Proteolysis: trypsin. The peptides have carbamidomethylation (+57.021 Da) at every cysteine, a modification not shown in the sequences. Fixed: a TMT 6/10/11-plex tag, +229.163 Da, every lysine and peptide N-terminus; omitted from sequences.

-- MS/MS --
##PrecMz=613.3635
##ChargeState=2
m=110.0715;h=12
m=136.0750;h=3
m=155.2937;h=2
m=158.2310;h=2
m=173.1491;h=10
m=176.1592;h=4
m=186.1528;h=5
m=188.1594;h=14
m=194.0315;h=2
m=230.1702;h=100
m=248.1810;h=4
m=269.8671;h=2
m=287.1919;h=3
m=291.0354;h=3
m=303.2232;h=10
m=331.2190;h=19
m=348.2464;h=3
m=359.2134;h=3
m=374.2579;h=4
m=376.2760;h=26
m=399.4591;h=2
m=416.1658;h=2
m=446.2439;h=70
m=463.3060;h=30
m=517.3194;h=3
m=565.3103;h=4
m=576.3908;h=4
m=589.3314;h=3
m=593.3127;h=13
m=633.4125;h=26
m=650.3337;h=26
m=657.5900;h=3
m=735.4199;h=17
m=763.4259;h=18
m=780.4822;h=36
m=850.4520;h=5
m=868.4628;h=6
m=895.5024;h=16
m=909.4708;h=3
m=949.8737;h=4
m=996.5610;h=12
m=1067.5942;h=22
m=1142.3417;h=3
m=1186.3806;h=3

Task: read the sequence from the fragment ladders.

At charge 2+, a precursor m/z of 613.3635 gives a neutral mass of 1224.712 Da.

The y ions, taken from the C-terminus, build up from water plus a proton (19.018):
y1 376.2760: +357.2582 = K(+229.16)
y2 463.3060: +87.0300 = S
y3 576.3908: +113.0848 = L/I
y4 633.4125: +57.0217 = G
y5 780.4822: +147.0697 = F
y6 895.5024: +115.0202 = D
From the last y ion to the intact peptide (MH+): 330.22 = T with the terminal +229.16

The b series is read from the N-terminus and starts from a proton (1.007):
b1 331.2190: +330.2117 = T with the terminal +229.16
b2 446.2439: +115.0249 = D
b3 593.3127: +147.0688 = F
b4 650.3337: +57.0210 = G
b5 763.4259: +113.0922 = L/I
b6 850.4520: +87.0261 = S
Mass difference, last b ion to MH+ minus H2O: 357.26 = K(+229.16)

TDFGLSK is the matched peptide, and its calculated mass is 1224.712 Da. Telling L from I takes more than these masses.

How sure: secure
Assigned peaks: 376.2760 (y1), 463.3060 (y2), 576.3908 (y3), 633.4125 (y4), 780.4822 (y5), 895.5024 (y6), 331.2190 (b1), 446.2439 (b2), 593.3127 (b3), 650.3337 (b4), 763.4259 (b5), 850.4520 (b6), 303.2232 (a1), 735.4199 (a5), 230.1702 (intact tag)